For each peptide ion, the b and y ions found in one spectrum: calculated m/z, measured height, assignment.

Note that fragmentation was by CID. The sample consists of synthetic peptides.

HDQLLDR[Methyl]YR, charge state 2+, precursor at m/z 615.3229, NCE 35
253.093 60 b2
312.167 10 y4++
338.182 50 y2
361.677 30 b6++
381.152 30 b3
425.251 10 y6++
446.735 10 b7++
489.280 999 y7++
494.236 50 b4
508.299 370 y3
528.267 20 b8++
546.793 70 y8++
607.320 480 b5
722.347 350 b6
849.494 10 y6
892.464 20 b7
977.553 20 y7
1055.527 40 b8

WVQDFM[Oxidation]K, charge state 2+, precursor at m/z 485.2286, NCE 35
147.113 10 y1
286.155 310 b2
294.148 20 y2
342.655 10 y5++
414.214 70 b3
441.217 60 y3
529.241 30 b4
556.244 140 y4
684.302 999 y5
783.371 80 y6
823.344 20 b6

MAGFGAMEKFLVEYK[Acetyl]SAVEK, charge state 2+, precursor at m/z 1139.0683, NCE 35
375.224 50 y3
407.175 20 b4
446.261 90 y4
464.196 30 b5
533.293 250 y5
535.233 60 b6
592.286 10 b11++
604.332 40 y10++
666.274 80 b7
703.398 200 y6
706.341 40 b13++
741.914 30 y12++
795.316 150 b8
806.435 40 y13++
866.462 589 y7
871.955 40 y14++
872.925 60 b15++
907.474 80 y15++
916.442 40 b16++
923.411 170 b9
935.985 130 y16++
951.960 80 b17++
995.504 839 y8
1001.494 90 b18++
1009.519 130 y17++
1038.030 549 y18++
1066.016 80 b19++
1070.480 440 b10
1073.548 160 y19++
1094.573 719 y9
1183.564 450 b11
1207.657 649 y10
1282.632 679 b12
1354.725 999 y11
1411.675 509 b13
1482.820 689 y12
1574.738 240 b14
1611.863 360 y13
1742.903 250 y14
1744.844 220 b15
1813.940 50 y15
1831.876 70 b16
1870.962 70 y16
1902.913 120 b17

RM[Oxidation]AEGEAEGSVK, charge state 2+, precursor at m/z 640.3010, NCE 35
390.235 999 y4
504.223 333 b4
590.314 666 y6
690.288 666 b6
776.378 333 y8
890.367 999 b8
1034.421 666 b10
1133.489 999 b11

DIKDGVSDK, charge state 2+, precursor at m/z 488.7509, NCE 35
147.113 20 y1
229.118 30 b2
349.172 50 y3
357.213 20 b3
374.695 360 y7++
415.698 20 b8++
431.237 999 y8++
448.240 30 y4
472.240 80 b4
505.262 110 y5
620.289 270 y6
628.330 20 b6
715.362 20 b7
748.384 250 y7
830.389 60 b8

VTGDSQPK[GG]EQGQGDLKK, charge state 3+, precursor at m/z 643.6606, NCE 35
201.123 20 b2
373.172 10 b4
388.292 10 y3
588.262 20 b6
622.833 10 y10++
671.360 150 y11++
735.389 20 y12++
745.420 10 y7
778.905 80 y13++
827.887 10 b15++
836.418 50 y14++
864.929 999 y15++
915.453 140 y16++

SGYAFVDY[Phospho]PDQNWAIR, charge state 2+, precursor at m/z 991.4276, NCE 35
288.203 20 y2
308.124 30 b3
359.240 90 y3
379.161 60 b4
500.254 10 y8++
526.230 160 b5
545.319 90 y4
621.769 40 y9++
625.298 260 b6
659.362 110 y5
679.282 30 y10++
728.816 40 y11++
740.325 140 b7
787.421 280 y6
802.351 340 y12++
837.869 190 y13++
902.448 60 y7
919.401 120 y14++
947.912 190 y15++
983.355 80 b8
999.501 979 y8
1080.407 20 b9
1195.434 70 b10
1242.530 440 y9
1323.493 70 b11
1357.557 999 y10
1437.536 50 b12
1456.626 420 y11
1603.694 90 y12
1623.615 60 b13
1694.652 30 b14
1807.736 110 b15

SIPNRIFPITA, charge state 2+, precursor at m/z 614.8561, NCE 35
191.103 60 y2
201.123 10 b2
284.664 40 b5++
401.239 390 y4
412.219 60 b4
463.266 70 b8++
514.798 999 y9++
519.808 200 b9++
548.308 140 y5
568.320 30 b5
570.332 470 b10++
681.404 130 b6
828.473 739 b7
925.525 20 b8
1028.589 100 y9
1038.609 220 b9